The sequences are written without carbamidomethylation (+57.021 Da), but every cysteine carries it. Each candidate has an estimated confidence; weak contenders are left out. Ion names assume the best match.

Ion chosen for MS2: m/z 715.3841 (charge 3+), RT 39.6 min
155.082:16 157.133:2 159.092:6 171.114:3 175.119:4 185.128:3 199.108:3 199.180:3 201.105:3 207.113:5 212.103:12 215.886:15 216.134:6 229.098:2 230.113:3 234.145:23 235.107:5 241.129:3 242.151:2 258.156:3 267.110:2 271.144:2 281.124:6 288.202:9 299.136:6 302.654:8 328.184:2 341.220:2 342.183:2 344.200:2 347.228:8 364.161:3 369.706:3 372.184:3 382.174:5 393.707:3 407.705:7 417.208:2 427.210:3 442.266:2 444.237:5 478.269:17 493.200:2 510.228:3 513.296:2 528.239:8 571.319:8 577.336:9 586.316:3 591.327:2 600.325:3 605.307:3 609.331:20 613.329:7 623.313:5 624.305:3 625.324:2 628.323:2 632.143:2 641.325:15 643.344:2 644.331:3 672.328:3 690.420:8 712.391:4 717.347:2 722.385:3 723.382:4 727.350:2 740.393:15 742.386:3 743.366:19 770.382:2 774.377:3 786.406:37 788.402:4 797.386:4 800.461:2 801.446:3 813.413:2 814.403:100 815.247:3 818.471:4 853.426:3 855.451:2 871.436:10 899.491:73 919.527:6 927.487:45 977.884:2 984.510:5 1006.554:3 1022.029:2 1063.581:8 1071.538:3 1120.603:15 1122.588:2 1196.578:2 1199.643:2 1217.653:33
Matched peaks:
- 234.145: y2 +SK
- 347.228: y3 +L
- 478.269: y4 +M
- 577.336: y5 +V
- 690.420: y6 +L
- 919.527: y8 +TQ
- 1006.554: y9 +S
- 1063.581: y10 +G
- 1120.603: y11 +G
- 1217.653: y12 +P
- 609.331: y12 2+
- 258.156: b2 +TR
- 444.237: b3 +W
- 271.144: b4 2+ +P
- 672.328: b5 +M
- 743.366: b6 +A
- 372.184: b6 2+
- 814.403: b7 +A
- 407.705: b7 2+
- 927.487: b8 +I
- 216.134: y2-H2O
- 801.446: y7-NH3
- 1199.643: y12-H2O
- 600.325: y12-H2O 2+
- 241.129: b2-NH3
- 427.210: b3-NH3
- 644.331: a5
- 786.406: a7
- 899.491: a8
- 155.082: internal PG
- 157.133: internal AI-CO
- 185.128: internal AI
- 212.103: internal PGG
- 230.113: internal TQ
- 242.151: internal QL
- 299.136: internal PGGS
- 341.220: internal QLV
- 344.200: internal LVM
- 442.266: internal TQLV
- 528.239: internal PGGSTQ
- 159.092: immonium W
Rank 1: TRWPMAAIPGGSTQLVMLSK
Probability correct: 0.99
Mods: none | Chemical formula: C95H158N26O26S2 | Backbone bonds with an ion: 16 of 19 | Taxon: Echinococcus multilocularis | Order not fixed by the main ion series: T1-R2, T13-Q14, S19-K20

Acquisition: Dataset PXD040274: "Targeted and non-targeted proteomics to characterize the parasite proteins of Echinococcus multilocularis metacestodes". Species sampled: Echinococcus multilocularis. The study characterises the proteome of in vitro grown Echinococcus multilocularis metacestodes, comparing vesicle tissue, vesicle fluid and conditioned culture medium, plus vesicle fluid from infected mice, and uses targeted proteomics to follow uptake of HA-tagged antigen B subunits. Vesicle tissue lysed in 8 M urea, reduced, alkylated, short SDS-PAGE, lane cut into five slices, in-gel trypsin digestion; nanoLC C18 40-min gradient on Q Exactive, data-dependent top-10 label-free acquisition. The sample: material: metacestode vesicle tissue; method: nanoLC C18, Q Exactive, data-dependent label-free. The peptides come from proteins digested with trypsin. Fragmentation type: HCD.